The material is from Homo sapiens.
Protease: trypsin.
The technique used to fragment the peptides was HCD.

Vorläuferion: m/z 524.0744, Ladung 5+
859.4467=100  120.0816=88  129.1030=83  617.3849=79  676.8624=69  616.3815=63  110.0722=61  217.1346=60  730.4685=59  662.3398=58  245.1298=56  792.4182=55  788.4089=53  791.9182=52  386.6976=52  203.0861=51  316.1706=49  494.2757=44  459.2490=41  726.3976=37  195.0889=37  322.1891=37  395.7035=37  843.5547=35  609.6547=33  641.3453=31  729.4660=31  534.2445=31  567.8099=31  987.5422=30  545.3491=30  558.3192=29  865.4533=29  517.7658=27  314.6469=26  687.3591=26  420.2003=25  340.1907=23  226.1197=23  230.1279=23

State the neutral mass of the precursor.
With 1.00728 as the proton mass, (m/z − 1.00728) × 5 = 2615.336 Da.

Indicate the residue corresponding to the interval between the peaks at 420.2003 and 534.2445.
Here the gap is 114.0442, a match for asparagine (N) with its residue mass of 114.0429.

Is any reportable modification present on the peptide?
Negative.

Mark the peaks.
- H immonium, 110.0722
- F immonium, 120.0816
- b(2), 195.0889
- internal-PF-CO, 217.1346
- internal-PQ, 226.1197
- y(3)(2+), 230.1279
- internal-PF, 245.1298
- y(2), 322.1891
- b(7)-H2O(2+), 386.6976
- b(7)(2+), 395.7035
- b(4), 420.2003
- y(3), 459.2490
- y(8)(2+), 494.2757
- b(9)(2+), 517.7658
- b(5), 534.2445
- y(4), 558.3192
- y(9)(2+), 567.8099
- y(15)(3+), 609.6547
- y(10)(2+), 641.3453
- b(6), 662.3398
- y(11)(2+), 676.8624
- y(5), 687.3591
- y(12)(2+), 726.3976
- y(6), 788.4089
- y(13)(2+), 791.9182
- y(13)(2+) iso1, 792.4182
- y(7), 859.4467
- y(14)(2+), 865.4533
- y(8), 987.5422

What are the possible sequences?
#1 HGPQNKQPFMVAFFKATEVHFR (99%)

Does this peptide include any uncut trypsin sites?
The sequence shows 2: after K6 and K15.

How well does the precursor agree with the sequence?
Using the theoretical m/z of 524.0717, one obtains an error of +5.2 ppm.

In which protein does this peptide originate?
Bone morphogenetic protein 7 (BMP7, P18075), residues 268 to 289.